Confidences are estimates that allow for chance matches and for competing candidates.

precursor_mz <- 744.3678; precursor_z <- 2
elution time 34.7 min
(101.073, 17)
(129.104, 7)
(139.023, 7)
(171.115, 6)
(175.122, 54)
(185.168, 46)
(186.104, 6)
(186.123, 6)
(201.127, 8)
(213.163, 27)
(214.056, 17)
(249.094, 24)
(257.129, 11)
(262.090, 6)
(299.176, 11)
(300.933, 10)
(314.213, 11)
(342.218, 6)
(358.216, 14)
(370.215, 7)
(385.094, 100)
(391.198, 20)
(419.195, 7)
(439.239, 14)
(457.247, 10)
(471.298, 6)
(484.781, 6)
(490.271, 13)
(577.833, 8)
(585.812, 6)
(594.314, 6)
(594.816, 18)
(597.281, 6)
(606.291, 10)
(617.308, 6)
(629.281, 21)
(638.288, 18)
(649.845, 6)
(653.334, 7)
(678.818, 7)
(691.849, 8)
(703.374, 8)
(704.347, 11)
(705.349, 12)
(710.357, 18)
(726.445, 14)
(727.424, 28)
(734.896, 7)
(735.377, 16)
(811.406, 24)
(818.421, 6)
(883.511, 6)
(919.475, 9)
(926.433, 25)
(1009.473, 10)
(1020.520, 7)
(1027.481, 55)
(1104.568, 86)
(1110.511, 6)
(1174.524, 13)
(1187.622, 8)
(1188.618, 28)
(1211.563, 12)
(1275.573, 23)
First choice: IVTM[Oxidation]TDTGYVSER
Conf.: very strong
Alternatives: none
Calculated mass: 1486.6974 Da
Mass error: +15.9 ppm
Matched intensity: 40%
Cleavages seen: 10 of 12
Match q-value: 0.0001
Measured neutral mass: 1486.721 Da
Identified fragments:
175.12 y1
391.20 y3
490.27 y4
653.33 y5
710.36 y6
811.41 y7
926.43 y8
1027.48 y9
1174.52 y10
1275.57 y11
638.29 y11²⁺
213.16 b2
314.21 b3
1009.47 y9-H2O
1211.56 y11-CH4SO
606.29 y11-CH4SO²⁺
629.28 y11-H2O²⁺
678.82 y12-H2O²⁺
185.17 a2
Apparently also in the isolation window: LGQPATTLSGGEAQR (2+), giving b2 171.12, b3 299.18, y6 617.31, y7 704.35, y12 1187.62

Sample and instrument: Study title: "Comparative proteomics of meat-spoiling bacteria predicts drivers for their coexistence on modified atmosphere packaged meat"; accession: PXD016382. The proteins had been digested by trypsin. Instrument: Q Exactive HF-X (fragmentation by HCD).